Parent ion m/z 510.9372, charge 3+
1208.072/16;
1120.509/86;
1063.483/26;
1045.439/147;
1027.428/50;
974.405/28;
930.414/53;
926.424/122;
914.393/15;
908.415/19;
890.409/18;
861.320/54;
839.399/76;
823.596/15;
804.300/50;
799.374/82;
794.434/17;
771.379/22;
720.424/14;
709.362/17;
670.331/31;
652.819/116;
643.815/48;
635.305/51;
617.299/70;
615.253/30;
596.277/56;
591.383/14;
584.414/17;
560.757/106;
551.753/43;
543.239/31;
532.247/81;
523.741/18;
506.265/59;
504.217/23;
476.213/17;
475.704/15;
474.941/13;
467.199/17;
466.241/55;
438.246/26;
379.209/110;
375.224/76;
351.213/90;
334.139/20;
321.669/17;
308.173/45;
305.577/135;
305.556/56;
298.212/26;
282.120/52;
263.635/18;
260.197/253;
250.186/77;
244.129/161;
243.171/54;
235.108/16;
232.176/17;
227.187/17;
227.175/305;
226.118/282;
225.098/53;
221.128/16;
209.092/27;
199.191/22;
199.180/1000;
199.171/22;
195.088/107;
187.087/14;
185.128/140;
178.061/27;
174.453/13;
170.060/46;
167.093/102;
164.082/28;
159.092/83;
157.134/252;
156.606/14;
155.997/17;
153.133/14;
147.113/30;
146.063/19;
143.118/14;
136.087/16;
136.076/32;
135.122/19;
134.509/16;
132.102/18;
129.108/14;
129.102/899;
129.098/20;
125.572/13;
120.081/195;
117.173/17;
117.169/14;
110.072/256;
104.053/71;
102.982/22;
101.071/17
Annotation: 104.053 = immonium M, 110.072 = immonium H, 120.081 = immonium F, 132.102 = y(1), 157.134 = int. IA-CO, 167.093 = int. GH-CO, 185.128 = int. IA, 195.088 = int. GH, 199.180 = a(2), 225.098 = int. HS, 227.175 = b(2), 243.171 = y(2)-NH3, 244.129 = int. DK, 260.197 = y(2), 282.120 = int. GHS, 298.212 = b(3), 308.173 = int. LGH, 334.139 = int. GFE, 375.224 = y(3), 379.209 = int. ALGH, 506.265 = y(4), 532.247 = y(9) 2+, 551.753 = y(10)-H2O 2+, 560.757 = y(10) 2+, 617.299 = y(11) 2+, 635.305 = y(5), 643.815 = y(12)-H2O 2+, 652.819 = y(12) 2+, 709.362 = y(13) 2+, 839.399 = y(7), 908.415 = y(8)-H2O, 926.424 = y(8), 1063.483 = y(9), 1120.509 = y(10)
ID: IIALGHSGFEMDKL
Probability correct: 0.99
Other candidates: none found
Formula: C69H111N17O20S
Precursor mass error: -0.9 ppm
Intensity explained: 57%
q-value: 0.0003
Observed mass: 1529.790 Da
Cleavage: one end was not made by the enzyme

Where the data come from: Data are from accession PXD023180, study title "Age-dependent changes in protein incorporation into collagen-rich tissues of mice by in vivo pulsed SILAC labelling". organism=Mus musculus. Conditions of this sample: treatment: pulsed SILAC heavy lysine diet. Protease used: trypsin. Acquired with HCD fragmentation.